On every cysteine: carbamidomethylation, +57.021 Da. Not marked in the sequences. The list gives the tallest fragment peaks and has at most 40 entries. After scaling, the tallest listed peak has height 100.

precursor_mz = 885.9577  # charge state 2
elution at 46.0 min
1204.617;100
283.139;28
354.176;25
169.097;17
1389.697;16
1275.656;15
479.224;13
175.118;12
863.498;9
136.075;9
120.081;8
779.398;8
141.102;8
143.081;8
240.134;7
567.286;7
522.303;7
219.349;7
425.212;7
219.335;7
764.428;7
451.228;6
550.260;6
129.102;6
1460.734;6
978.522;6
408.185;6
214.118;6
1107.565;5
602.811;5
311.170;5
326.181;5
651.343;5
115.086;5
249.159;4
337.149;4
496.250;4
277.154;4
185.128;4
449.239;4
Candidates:
  AAAPANAPEDVIEFVTR: 99%
Modified residues: none
Elemental formula: C78H123N21O26
Monoisotopic mass: 1769.8948 Da
Precursor mass error: +3.4 ppm
Explained intensity: 84%
Backbone bonds with an ion: 13 of 16
Stretches of unproven order: F14-T16
Annotation: 1204.617 = y10, 283.139 = PAN internal, 354.176 = APAN internal, 169.097 = AP internal, 1389.697 = y12, 1275.656 = y11, 479.224 = b6-NH3, 175.118 = y1, 863.498 = y7, 120.081 = imm F, 779.398 = y14^2, 141.102 = AP-CO internal, 143.081 = b2, 240.134 = AAP internal, 567.286 = b7, 522.303 = y4, 764.428 = y6, 451.228 = PANAP internal, 550.260 = b7-NH3, 1460.734 = y13, 978.522 = y8, 214.118 = b3, 1107.565 = y9, 602.811 = y10^2, 311.170 = b4, 651.343 = y5, 115.086 = a2, 496.250 = b6

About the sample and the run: The sample: organism: Homo sapiens; material: ancient dental calculus; protein fraction: insoluble (GuHCl). Digestion was done with trypsin.